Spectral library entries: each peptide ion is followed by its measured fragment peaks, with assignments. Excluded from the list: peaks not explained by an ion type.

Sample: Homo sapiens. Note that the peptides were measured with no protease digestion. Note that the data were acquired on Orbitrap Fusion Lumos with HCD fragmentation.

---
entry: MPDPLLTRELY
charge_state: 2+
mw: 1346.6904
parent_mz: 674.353
mz: [1004.578,1119.602,136.076,794.440,344.126,907.521,502.792,681.354,1216.668,182.081,608.833,229.101,201.105]
intensity: [100,30,30,29,25,23,22,17,17,11,10,8,7]
ann: ["y8+","y9+","imm. Y","y6+","b3+","y7+","y8++","y5+","y10+","y1+","y10++","b2+","a2+"]
Probability: 99%